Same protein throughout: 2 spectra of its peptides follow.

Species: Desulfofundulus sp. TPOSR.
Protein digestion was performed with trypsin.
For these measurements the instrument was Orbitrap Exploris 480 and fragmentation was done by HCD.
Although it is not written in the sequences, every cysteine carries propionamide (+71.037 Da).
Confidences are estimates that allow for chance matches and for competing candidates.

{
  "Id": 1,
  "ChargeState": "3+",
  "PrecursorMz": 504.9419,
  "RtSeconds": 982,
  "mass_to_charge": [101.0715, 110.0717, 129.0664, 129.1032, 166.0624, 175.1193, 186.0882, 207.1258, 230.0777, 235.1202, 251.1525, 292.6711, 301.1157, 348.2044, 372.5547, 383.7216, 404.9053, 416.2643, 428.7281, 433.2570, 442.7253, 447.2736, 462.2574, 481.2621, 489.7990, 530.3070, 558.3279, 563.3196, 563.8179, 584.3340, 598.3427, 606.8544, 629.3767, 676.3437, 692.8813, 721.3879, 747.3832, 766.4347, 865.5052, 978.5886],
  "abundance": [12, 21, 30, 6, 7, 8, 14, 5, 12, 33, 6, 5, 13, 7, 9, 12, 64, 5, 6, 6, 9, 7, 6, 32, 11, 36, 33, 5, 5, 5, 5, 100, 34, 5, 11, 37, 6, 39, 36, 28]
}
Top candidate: AGGDPHLVHVNQLR (confidence 99%)
Peak labels:
a2 101.0715
immonium H 110.0717
b2 129.0664
y1 175.1193
b3 186.0882
internal PH-CO 207.1258
internal GGD 230.0777
internal PH 235.1202
internal HL 251.1525
b4 301.1157
internal PHL 348.2044
y6++ 383.7216
y3 416.2643
y7++ 433.2570
b9++ 442.7253
internal PHLV 447.2736
y12+++ 462.2574
y13+++ 481.2621
y8++ 489.7990
y4 530.3070
y9++ 558.3279
internal PHLVH 584.3340
y10-NH3++ 598.3427
y10++ 606.8544
y5 629.3767
y12++ 692.8813
y13++ 721.3879
b8 747.3832
y6 766.4347
y7 865.5052
y8 978.5886

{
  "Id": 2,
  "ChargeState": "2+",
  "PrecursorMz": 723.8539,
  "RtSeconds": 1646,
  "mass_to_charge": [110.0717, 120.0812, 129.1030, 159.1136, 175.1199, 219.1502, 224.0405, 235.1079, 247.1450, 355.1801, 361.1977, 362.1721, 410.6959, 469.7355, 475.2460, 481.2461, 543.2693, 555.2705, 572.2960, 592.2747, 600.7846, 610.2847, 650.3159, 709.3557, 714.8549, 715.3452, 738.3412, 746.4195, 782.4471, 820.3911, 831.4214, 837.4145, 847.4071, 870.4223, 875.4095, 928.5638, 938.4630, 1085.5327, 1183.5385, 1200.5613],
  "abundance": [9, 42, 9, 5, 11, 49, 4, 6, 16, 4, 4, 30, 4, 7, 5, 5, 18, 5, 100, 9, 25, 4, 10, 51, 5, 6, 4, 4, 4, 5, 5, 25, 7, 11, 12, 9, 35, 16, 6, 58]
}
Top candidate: FVDFTQHPNWR (confidence 99%)
Peak labels:
immonium H 110.0717
immonium F 120.0812
y1 175.1199
a2 219.1502
b2 247.1450
y5++ 355.1801
y2 361.1977
b3 362.1721
y6-NH3++ 410.6959
y7++ 469.7355
y3 475.2460
y8++ 543.2693
y4-NH3 555.2705
y4 572.2960
b5-H2O 592.2747
y9++ 600.7846
b5 610.2847
y10++ 650.3159
y5 709.3557
prec-H2O++ 714.8549
prec-NH3++ 715.3452
b6 738.3412
y6-NH3 820.3911
y6 837.4145
a7 847.4071
b7 875.4095
y7 938.4630
y8 1085.5327
y9-NH3 1183.5385
y9 1200.5613

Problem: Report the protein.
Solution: Phosphoribosylformylglycinamidine synthase subunit PurQ (purQ, A0A1M6J4J2, Desulfofundulus thermosubterraneus).

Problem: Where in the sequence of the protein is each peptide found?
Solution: AGGDPHLVHVNQLR (27-40), FVDFTQHPNWR (226-236).

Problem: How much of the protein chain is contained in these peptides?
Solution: 10%, that is 25 of 259 residues.